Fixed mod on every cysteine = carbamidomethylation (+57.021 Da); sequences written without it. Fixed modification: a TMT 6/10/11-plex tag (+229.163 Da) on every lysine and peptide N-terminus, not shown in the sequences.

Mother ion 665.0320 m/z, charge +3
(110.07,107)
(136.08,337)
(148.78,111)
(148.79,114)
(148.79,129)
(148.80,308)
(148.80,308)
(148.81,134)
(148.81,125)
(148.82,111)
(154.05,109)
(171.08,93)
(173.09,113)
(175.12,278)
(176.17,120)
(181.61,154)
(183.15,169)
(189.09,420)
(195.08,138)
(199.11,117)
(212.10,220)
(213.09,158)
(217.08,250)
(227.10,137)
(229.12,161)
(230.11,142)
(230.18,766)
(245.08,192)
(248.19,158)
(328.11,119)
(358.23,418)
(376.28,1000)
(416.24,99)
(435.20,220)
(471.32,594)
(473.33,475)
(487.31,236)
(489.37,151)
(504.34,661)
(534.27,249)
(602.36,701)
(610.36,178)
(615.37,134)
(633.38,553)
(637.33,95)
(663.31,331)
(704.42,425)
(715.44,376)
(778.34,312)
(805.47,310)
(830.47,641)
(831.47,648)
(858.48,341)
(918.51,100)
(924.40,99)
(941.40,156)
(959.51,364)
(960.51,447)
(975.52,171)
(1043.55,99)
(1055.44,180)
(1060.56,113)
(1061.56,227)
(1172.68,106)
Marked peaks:
- 376.28: y1+
- 602.36: b3+
- 504.34: y2+
- 831.47: b5+ isotope
- 830.47: b5+
- 471.32: b2+
- 633.38: y3+
- 704.42: y4+
- 358.23: b1+
- 715.44: b4+
- 959.51: b6+
- 805.47: y5+
- 487.31: y2-NH3+
- 615.37: y3-H2O+
- 1060.56: b7+
- 1043.55: b7-NH3+
Best hit: QLMLDETQTAEQK
Confidence in the match: 99%
Modifications: only the fixed ones; Molecular formula: C79[13C]8H147N19[15N]2O29S; Precursor error: +6.9 ppm; Protein's organism: Escherichia coli; Measured neutral mass: 1992.074 Da; Residues whose order the peaks leave open: none

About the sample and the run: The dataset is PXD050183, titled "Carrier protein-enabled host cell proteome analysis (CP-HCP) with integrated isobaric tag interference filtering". Sample source (organism): Escherichia coli. Sample details: strain: DH5-alpha; material: cell lysate digest; medium: LB broth. Protein digestion was performed with trypsin. These are HCD spectra acquired on Orbitrap Fusion.